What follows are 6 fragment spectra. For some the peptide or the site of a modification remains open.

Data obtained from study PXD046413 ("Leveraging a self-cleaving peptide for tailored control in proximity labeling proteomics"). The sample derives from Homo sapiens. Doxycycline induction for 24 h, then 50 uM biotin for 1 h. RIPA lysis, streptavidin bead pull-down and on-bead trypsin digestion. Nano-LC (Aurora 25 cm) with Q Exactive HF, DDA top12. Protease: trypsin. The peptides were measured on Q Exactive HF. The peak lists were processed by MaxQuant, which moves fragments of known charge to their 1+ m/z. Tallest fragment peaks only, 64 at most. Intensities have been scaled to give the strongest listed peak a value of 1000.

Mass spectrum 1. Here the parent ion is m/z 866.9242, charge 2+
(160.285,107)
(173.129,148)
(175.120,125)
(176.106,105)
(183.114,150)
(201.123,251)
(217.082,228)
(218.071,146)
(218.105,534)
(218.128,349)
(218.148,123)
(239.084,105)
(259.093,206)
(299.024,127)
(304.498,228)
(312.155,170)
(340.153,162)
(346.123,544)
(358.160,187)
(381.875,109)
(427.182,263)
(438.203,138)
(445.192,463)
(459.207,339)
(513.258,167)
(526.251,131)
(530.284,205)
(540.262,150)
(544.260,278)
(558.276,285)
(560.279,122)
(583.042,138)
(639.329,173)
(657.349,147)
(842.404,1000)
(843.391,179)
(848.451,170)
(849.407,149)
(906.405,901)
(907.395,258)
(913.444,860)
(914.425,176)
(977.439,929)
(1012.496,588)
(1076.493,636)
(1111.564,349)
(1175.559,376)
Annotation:
- 173.13: a2
- 183.11: b2-H2O
- 201.12: b2
- 312.16: b3-H2O
- 346.12: int SEE
- 358.16: int EEV
- 438.20: y4
- 445.19: y8-NH3++
- 459.21: b4
- 530.28: a5
- 540.26: b5-H2O
- 558.28: b5
- 639.33: b6-H2O
- 657.35: b6
- 842.40: y8-CH4SO
- 906.41: y8
- 977.44: y9
- 1076.49: y10
- 1175.56: y11
Best candidate: LSEEVVVAPNQESGM[Oxidation]K
Conf.: 0.90
Not ruled out: none
Modified residues: oxidation on M15; Theoretical neutral mass: 1731.8349 Da; Precursor error: -0.6 ppm; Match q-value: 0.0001; Species: Homo sapiens

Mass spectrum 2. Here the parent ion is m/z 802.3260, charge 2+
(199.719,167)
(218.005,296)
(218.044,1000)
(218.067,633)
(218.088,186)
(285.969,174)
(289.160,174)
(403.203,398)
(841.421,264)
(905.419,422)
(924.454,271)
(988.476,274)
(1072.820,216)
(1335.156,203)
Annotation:
- 289.16: y3
- 403.20: y5
Best candidate: GHDSSSQSDHYGGGGR
Conf.: 0.60
Not ruled out: something else, probability 0.40

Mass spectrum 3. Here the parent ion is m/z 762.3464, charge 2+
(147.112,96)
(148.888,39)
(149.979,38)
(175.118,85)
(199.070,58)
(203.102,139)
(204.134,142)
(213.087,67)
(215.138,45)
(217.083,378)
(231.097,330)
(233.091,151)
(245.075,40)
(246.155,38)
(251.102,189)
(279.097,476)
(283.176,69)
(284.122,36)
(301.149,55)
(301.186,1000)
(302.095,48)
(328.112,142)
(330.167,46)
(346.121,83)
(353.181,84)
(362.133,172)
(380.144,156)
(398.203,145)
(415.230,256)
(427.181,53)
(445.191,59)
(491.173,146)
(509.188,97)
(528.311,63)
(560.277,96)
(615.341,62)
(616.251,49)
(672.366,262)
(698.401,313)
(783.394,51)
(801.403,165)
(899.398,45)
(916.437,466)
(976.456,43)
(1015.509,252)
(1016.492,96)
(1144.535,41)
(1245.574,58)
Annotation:
- 147.11: y1
- 199.07: int DT-H2O
- 203.10: int TE-CO
- 204.13: y2
- 213.09: int TE-H2O
- 217.08: int DT
- 231.10: int TE
- 245.08: int DE
- 251.10: a2
- 279.10: b2
- 283.18: y3-H2O
- 301.19: y3
- 302.10: int DEG
- 328.11: int DTE-H2O
- 330.17: int TEV
- 346.12: int DTE
- 362.13: b3-H2O
- 380.14: b3
- 398.20: y4-NH3
- 415.23: y4
- 445.19: int DTEV
- 491.17: b4-H2O
- 509.19: b4
- 528.31: y5
- 615.34: y6
- 672.37: y7
- 783.39: y8-H2O
- 801.40: y8
- 899.40: y9-NH3
- 916.44: y9
- 1015.51: y10
- 1144.54: y11
- 1245.57: y12
Best candidate: YDTEVDEGSLNPGK
Conf.: 0.99
Not ruled out: none
Modified residues: none; Theoretical neutral mass: 1522.6787 Da; Precursor error: -0.3 ppm; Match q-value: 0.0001; Species: Homo sapiens

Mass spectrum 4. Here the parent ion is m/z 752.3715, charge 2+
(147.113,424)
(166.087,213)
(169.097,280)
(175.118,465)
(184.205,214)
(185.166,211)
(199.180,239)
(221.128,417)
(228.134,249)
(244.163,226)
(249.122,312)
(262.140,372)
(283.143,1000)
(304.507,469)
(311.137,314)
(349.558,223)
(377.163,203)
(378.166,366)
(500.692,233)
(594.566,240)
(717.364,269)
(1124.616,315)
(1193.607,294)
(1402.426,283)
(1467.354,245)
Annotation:
- 147.11: y1
- 262.14: y2
- 283.14: a2
- 311.14: b2
- 377.16: y3
- 378.17: int TFE
- 717.36: y6
- 1193.61: y10
Best candidate: YFTFEVQVLDDK
Conf.: 0.90
Not ruled out: none
Modified residues: none; Theoretical neutral mass: 1502.7293 Da; Precursor error: -0.6 ppm; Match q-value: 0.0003; Species: Homo sapiens

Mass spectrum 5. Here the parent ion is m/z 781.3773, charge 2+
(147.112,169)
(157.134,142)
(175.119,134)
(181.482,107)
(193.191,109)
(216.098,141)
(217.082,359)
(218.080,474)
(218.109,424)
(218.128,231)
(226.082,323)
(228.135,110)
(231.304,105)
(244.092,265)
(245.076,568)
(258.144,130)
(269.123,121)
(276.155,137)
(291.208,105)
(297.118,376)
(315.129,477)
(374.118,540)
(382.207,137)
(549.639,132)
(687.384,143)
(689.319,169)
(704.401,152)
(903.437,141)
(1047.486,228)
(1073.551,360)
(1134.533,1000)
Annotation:
- 175.12: y1
- 216.10: a2
- 226.08: b2-H2O
- 244.09: b2
- 297.12: b3-H2O
- 315.13: b3
- 689.32: y5
- 1134.53: y10
Best candidate: ENALSSGTLQEEQR
Conf.: 0.99
Not ruled out: none
Modified residues: none; Theoretical neutral mass: 1560.7380 Da; Precursor error: +1.3 ppm; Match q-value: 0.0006; Species: Homo sapiens

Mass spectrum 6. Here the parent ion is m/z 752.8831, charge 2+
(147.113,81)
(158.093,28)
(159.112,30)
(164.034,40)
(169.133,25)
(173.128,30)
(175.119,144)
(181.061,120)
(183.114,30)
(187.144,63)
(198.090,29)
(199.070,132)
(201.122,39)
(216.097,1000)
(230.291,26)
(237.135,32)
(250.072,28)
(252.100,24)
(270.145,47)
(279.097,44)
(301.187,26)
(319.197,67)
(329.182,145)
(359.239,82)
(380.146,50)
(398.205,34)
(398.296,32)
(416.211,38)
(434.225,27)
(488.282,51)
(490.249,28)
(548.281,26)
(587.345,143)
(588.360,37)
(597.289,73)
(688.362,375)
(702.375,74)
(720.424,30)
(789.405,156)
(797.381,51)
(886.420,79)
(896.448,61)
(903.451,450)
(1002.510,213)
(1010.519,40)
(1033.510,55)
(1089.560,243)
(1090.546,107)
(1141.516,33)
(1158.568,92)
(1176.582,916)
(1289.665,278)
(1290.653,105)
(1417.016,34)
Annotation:
- 158.09: y1-NH3
- 173.13: int IS-CO
- 175.12: y1
- 183.11: int IS-H2O
- 198.09: b2-H2O
- 199.07: b2-NH3
- 201.12: int IS
- 216.10: b2
- 301.19: a3
- 329.18: b3
- 359.24: y3
- 398.21: b4-H2O
- 416.21: b4
- 488.28: y4
- 587.35: y5
- 702.38: y6
- 789.41: y7
- 886.42: y8-NH3
- 903.45: y8
- 1002.51: y9
- 1089.56: y10
- 1158.57: y11-H2O
- 1176.58: y11
- 1289.67: y12
Best candidate: SQISSVNSDVEALR
Conf.: 0.99
Not ruled out: none
Modified residues: none; Theoretical neutral mass: 1503.7529 Da; Precursor error: -0.8 ppm; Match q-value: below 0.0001; Species: Homo sapiens